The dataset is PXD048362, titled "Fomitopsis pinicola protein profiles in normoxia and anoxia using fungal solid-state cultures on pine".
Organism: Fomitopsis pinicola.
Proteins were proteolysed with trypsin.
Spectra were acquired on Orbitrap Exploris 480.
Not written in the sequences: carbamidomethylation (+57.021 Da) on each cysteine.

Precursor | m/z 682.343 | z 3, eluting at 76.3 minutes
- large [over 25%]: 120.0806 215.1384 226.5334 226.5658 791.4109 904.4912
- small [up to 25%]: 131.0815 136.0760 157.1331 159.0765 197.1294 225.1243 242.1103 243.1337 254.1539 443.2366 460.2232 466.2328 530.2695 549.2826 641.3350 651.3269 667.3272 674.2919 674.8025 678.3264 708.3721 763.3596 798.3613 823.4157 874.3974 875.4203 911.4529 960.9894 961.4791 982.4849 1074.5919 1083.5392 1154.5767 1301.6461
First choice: ELGTTEIFATALMHSPNGR
Confidence: 0.99
Modified residues: none; Calculated monoisotopic mass: 2044.0048 Da; Matched intensity: 35%; Backbone bonds with an ion: 10 of 18; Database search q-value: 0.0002; Source protein: Coatomer subunit beta' (FOMPIDRAFT_159804, S8FRH1); Observed mass: 2044.007 Da
Marked peaks: 120.0806: immonium F; 215.1384: a2; 225.1243: b2-H2O; 243.1337: b2; 443.2366: y4; 530.2695: y5; 651.3269: y12 2+; 667.3272: y6; 798.3613: y7; 911.4529: y8; 982.4849: y9; 1083.5392: y10; 1154.5767: y11; 1301.6461: y12
Probable second peptide in the scan: GMTGIIIELCTR (2+, m/z 682.36): 460.2232: b5; 549.2826: y4; 678.3264: y5; 791.4109: y6; 904.4912: y7; 1074.5919: y9